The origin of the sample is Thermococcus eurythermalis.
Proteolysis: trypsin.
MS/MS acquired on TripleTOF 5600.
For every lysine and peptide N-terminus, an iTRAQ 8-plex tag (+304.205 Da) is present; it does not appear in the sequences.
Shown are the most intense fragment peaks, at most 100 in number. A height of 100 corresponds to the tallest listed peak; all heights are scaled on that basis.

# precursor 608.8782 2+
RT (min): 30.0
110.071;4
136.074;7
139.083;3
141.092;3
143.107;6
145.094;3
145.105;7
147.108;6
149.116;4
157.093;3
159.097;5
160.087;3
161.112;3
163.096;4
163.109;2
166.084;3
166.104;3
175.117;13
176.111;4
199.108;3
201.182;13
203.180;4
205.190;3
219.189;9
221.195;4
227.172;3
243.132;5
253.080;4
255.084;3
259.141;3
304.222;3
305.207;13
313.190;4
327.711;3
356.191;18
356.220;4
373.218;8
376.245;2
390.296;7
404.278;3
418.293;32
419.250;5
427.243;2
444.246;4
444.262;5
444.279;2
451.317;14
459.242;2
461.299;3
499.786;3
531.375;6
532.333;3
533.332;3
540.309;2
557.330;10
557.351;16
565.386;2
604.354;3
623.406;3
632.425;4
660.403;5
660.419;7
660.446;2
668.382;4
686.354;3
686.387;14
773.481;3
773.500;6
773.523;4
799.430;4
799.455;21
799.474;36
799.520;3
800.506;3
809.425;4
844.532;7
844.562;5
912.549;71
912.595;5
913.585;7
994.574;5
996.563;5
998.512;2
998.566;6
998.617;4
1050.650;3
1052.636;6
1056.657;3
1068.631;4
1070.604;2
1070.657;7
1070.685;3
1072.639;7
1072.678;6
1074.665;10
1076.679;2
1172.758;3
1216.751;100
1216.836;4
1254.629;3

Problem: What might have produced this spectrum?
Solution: ILELAPTR
Chance of being right: 0.99
Alternative assignments: nothing close

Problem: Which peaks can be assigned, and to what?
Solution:
* 175.117 = y1
* 259.141 = y2-NH3
* 356.191 = y3-NH3
* 373.218 = y3
* 390.296 = a1
* 418.293 = b1
* 444.262 = y4
* 531.375 = b2
* 540.309 = y5-NH3
* 557.351 = y5
* 632.425 = a3
* 660.419 = b3
* 668.382 = y6-H2O
* 686.387 = y6
* 773.500 = b4
* 799.474 = y7
* 844.532 = b5
* 1216.751 = prec

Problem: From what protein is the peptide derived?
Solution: Bacterial type II secretion system protein E domain-containing protein (TEU_11600, A0A097QWR4), residues 98 to 105.

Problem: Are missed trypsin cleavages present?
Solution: None present.